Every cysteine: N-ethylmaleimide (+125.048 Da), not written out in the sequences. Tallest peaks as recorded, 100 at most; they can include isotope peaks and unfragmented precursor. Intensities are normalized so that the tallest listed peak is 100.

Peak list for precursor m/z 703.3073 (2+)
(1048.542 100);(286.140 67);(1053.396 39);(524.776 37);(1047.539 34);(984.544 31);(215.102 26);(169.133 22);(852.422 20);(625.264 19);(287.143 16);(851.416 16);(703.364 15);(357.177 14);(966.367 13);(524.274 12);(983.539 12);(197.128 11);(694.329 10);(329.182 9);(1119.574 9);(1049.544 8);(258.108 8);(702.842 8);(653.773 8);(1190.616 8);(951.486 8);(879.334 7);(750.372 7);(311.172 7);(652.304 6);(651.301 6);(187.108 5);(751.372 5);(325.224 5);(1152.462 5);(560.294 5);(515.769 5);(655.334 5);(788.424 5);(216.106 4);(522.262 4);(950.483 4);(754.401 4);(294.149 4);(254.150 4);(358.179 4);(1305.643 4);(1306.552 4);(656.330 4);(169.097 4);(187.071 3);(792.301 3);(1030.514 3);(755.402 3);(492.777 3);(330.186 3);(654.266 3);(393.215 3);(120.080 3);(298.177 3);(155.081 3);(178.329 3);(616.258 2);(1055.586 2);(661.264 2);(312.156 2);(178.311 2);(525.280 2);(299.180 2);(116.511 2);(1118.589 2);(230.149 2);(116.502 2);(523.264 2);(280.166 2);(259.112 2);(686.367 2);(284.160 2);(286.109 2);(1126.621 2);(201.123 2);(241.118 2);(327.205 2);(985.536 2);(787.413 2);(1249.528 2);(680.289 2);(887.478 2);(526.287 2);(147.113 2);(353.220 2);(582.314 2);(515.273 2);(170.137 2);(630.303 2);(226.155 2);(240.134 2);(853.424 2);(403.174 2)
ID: VGPVSSSMEECR
P(correct): 0.99
Theoretical neutral mass: 1404.6014 Da; Explained intensity: 15%; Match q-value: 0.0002; Neutral mass: 1404.600 Da
Ion assignments: 403.174 -> y2; 661.264 -> y4; 792.301 -> y5; 879.334 -> y6; 966.367 -> y7; 1053.396 -> y8; 1152.462 -> y9; 1249.528 -> y10; 625.264 -> y10 2+; 1306.552 -> y11; 653.773 -> y11 2+; 254.150 -> b3; 353.220 -> b4; 616.258 -> y10-H2O 2+; 226.155 -> a3; 325.224 -> a4
Looks chimeric with: VDAAPVTVEEVM(ox)K/2 at m/z 702.36, with 147.113 -> y1; 215.102 -> b2; 286.140 -> b3; 294.149 -> y2; 357.177 -> b4; 393.215 -> y3; 522.262 -> y4; 651.301 -> y5; 750.372 -> y6; 851.416 -> y7; 950.483 -> y8; 1047.539 -> y9

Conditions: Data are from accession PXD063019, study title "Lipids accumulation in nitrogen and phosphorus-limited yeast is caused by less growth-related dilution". Species listed for the study: Yarrowia lipolytica and Rhodotorula toruloides. Conditions of this sample: strain: IFO0880; material: cells; method: label-free data-dependent acquisition, Orbitrap Fusion Lumos. The digest was prepared with trypsin. MS2 fragmentation method: HCD.